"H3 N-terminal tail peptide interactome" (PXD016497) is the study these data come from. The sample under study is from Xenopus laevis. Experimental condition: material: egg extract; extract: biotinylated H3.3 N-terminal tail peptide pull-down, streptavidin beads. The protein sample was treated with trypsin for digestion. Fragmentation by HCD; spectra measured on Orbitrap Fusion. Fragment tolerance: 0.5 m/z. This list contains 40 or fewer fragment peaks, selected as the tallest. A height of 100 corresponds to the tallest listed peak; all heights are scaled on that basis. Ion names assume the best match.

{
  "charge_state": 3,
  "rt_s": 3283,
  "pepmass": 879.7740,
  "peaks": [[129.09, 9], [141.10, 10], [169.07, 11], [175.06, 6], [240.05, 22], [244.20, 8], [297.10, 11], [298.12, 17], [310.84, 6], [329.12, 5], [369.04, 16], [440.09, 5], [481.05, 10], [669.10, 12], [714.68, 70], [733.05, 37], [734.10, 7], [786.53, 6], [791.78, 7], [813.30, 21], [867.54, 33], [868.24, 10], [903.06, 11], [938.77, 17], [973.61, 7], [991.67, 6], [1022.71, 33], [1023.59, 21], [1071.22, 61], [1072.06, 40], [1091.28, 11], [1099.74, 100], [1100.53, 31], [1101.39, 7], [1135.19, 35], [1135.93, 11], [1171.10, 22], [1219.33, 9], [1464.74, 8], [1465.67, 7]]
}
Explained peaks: y(1)+ at 175.06; b(3)+ at 298.12; b(4)+ at 369.04; b(5)+ at 440.09; y(12)++ at 669.10; y(22)+++ at 714.68; y(14)++ at 733.05; y(26)+++ at 813.30; y(17)++ at 867.54; y(18)++ at 903.06; y(19)++ at 938.77; a(12)+ at 973.61; y(21)++ at 1022.71; y(22)++ at 1071.22; y(23)++ at 1099.74; y(24)++ at 1135.19; y(26)++ at 1219.33; y(14)+ at 1464.74; y(14)+ M+1 at 1465.67
Sequences that fit:
1. [Acetyl]-SAPAAGPPAAAPGDGAPQGPPNLTSNRR (strong, 90%)
Modified residues: acetylation on the N-terminus
Chemical formula: C111H177N37O38
Calculated mass: 2636.3055 Da
Intensity explained: 65%
Neutral mass: 2636.300 Da